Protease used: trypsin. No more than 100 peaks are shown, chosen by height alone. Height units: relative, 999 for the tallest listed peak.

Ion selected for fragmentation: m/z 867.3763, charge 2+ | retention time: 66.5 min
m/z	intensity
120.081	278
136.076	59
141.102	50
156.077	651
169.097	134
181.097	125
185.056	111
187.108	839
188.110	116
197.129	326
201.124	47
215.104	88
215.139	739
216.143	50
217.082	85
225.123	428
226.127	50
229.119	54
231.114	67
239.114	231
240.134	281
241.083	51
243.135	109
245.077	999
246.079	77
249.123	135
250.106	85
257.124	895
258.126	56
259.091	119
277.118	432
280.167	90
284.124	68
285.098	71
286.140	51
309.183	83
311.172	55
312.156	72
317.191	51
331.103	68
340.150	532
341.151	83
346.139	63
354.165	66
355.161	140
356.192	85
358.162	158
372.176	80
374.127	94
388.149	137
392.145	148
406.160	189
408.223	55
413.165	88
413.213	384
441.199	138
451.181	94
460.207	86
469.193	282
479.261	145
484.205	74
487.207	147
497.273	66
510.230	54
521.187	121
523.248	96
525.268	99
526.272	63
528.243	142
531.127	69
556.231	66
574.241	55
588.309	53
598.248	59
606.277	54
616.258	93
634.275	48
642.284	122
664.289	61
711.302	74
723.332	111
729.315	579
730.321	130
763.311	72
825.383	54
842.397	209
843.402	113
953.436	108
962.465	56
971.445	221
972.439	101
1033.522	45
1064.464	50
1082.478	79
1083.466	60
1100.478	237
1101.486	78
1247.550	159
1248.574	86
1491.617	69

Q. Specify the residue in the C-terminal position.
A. Histidine [H].

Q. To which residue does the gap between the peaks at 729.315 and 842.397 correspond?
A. gap=113.082; residue=leucine or isoleucine (L/I); residue mass=113.084

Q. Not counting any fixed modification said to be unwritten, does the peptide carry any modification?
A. None.

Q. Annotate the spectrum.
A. 156.08 [y1 +H] | 257.12 [y2 +T] | 356.19 [y3 +V] | 413.21 [y4 +G] | 528.24 [y5 +D] | 642.28 [y6 +N] | 729.32 [y7 +S] | 842.40 [y8 +L] | 971.45 [y9 +E] | 1100.48 [y10 +E] | 1247.55 [y11 +F] | 1491.62 [y13 +DE] | 243.14 [b2 +EL] | 358.16 [b3 +D] | 487.21 [b4 +E] | 634.28 [b5 +F] | 763.31 [b6 +E] | 239.11 [y2-H2O] | 510.23 [y5-H2O] | 711.30 [y7-H2O] | 825.38 [y8-NH3] | 953.44 [y9-H2O] | 1082.48 [y10-H2O] | 1083.47 [y10-NH3] | 225.12 [b2-H2O] | 340.15 [b3-H2O] | 469.19 [b4-H2O] | 616.26 [b5-H2O] | 215.14 [a2] | 606.28 [a5] | 201.12 [int(LS)] | 217.08 [int(DE-CO)] | 229.12 [int(LD)] | 241.08 [int(EE-H2O)] | 245.08 [int(DE)] | 249.12 [int(EF-CO)] | 259.09 [int(EE)] | 277.12 [int(EF)] | 354.17 [int(EEL-H2O)] | 372.18 [int(EEL)] | 374.13 [int(SNDG)] | 388.15 [int(EFE-H2O)] | 392.15 [int(DEF)] | 406.16 [int(EFE)] | 521.19 [int(DEFE)] | 120.08 [imm(F)] | 216.14 [a2 iso1] | 226.13 [b2-H2O iso1] | 246.08 [int(DE) iso1] | 258.13 [y2 iso1] | 341.15 [b3-H2O iso1] | 730.32 [y7 iso1] | 843.40 [y8 iso1] | 1101.49 [y10 iso1]

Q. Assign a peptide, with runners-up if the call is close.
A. ELDEFEELSNDGVTH, high

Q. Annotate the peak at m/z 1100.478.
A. m/z 1100.478, ion y10, the last 10 residues (EELSNDGVTH), charge 1+.